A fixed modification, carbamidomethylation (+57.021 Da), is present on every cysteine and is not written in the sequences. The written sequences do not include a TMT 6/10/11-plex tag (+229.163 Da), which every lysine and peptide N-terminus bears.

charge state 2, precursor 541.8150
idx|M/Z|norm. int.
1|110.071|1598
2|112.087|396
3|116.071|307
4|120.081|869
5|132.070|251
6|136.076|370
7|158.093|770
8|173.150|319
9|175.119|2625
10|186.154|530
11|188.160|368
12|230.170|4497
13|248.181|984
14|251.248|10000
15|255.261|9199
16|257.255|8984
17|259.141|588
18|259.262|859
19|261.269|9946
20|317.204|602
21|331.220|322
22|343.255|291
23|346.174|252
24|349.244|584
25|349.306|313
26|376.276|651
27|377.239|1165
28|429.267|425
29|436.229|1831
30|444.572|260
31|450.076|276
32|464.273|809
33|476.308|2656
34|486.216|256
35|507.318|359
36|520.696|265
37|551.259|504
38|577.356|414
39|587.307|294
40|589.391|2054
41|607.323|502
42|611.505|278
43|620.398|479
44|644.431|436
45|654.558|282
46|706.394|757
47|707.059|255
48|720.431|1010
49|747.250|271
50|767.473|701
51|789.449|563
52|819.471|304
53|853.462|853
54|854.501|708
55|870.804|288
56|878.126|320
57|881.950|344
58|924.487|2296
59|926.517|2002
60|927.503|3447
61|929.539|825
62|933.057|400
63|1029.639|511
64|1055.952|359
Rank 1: FVIMSTR (0.95)
Modifications: only the fixed ones
Elemental formula: C46[13C]4H84N11[15N]O12S
Calculated monoisotopic mass: 1081.6157 Da
Precursor mass error: -0.2 ppm
Matched intensity: 22%
Protein match: Ciliary microtubule inner protein 2C (MGAL_10B076447, A0A8B6CXZ8)
Position in protein: 153-159
Species: Mytilus galloprovincialis
Order not fixed by the main ion series: S5-T6
Ions assigned: 112.087 -> imm(R-17); 120.081 -> imm(F); 158.093 -> y1-17; 175.119 -> y1; 230.170 -> whole tag; 259.141 -> y2-17; 346.174 -> y3-17; 349.244 -> a1; 377.239 -> b1; 476.308 -> b2; 589.391 -> b3; 607.323 -> y5; 706.394 -> y6; 720.431 -> b4; 789.449 -> b5-18

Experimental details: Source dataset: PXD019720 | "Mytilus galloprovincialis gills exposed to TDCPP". Species sampled: Mytilus galloprovincialis. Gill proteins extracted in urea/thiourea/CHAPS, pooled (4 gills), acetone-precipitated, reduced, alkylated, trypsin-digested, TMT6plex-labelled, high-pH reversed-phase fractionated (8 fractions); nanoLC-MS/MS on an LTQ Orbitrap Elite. Sample conditions: run type: fraction series; material: gills; mixed conditions: control, solvent control (acetone) and TDCPP 10 µg/L at 7 and 28 days; extract: high pH reversed-phase peptide fraction; fraction: fraction 8. Proteolytic enzyme: trypsin. Instrument: LTQ Orbitrap Elite.